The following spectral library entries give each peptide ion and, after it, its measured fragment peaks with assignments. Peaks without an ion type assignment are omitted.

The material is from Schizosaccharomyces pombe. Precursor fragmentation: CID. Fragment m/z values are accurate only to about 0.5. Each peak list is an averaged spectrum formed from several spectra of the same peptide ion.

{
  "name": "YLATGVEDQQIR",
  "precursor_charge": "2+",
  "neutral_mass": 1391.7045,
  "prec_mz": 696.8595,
  "peak_mz": [249.20,277.10,544.30,549.80,559.00,605.30,659.40,687.70,716.40,788.40,789.50,849.40,887.40,944.50,945.50,1045.50,1046.50,1116.50,1117.60,1200.50],
  "height": [11,12,19,24,32,13,30,100,9,77,21,10,20,54,16,49,14,36,12,9],
  "ann": ["a2","b2","y4","y10-H2O 2+","y10 2+","b6","y5","prec-H2O 2+","b7-H2O","y6","y6 M+1","b8","y7","y8","y8 M+1","y9","y9 M+1","y10","y10 M+1","b11-H2O"]
}
P(correct): 0.99

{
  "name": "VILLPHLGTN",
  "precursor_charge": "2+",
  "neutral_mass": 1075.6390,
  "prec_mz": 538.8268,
  "peak_mz": [185.20,213.20,326.30,411.10,432.90,439.10,489.40,638.40,673.40,751.50,846.30,847.30,864.30,944.70],
  "height": [7,20,15,8,10,24,2,59,2,32,3,1,100,3],
  "ann": ["a2","b2","b3","a4","y8 2+","b4","y9 2+","y6","b6","y7","y8-H2O","y8-H2O M+1","y8","b9"]
}
P(correct): 0.99

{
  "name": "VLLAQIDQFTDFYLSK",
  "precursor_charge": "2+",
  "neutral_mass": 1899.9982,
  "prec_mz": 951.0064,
  "peak_mz": [347.40,510.40,511.50,525.40,638.40,657.40,753.40,772.50,788.40,873.50,874.40,881.40,1020.50,1021.40,1028.50,1129.90,1131.50,1148.40,1244.60,1246.70,1263.60,1264.50,1376.70,1377.60,1391.80,1392.70,1504.80,1554.60,1555.60,1667.90],
  "height": [14,31,12,12,17,21,17,18,12,38,16,11,37,14,15,13,14,25,12,14,100,52,54,21,18,12,27,27,21,21],
  "ann": ["y3","y4","y4 M+1","b5","b6","y5","b7","y6","y13 2+","y7","y7 M+1","b8","y8","y8 M+1","b9","b10","y9-NH3","y9","b11","y10-NH3","y10","y10 M+1","y11","y11 M+1","b12","b12 M+1","y12","b13","b13 M+1","b14"]
}
P(correct): 0.99

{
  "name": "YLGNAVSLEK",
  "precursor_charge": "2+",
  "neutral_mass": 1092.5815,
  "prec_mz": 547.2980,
  "peak_mz": [249.20,277.30,389.40,476.20,502.30,519.30,538.20,575.40,646.50,760.50,801.50,817.40],
  "height": [30,12,5,14,11,5,53,14,10,6,5,100],
  "ann": ["a2","b2","y3","y4","b5-NH3","b5","prec-H2O 2+","y5","y6","y7","b8-NH3","y8"]
}
P(correct): 0.99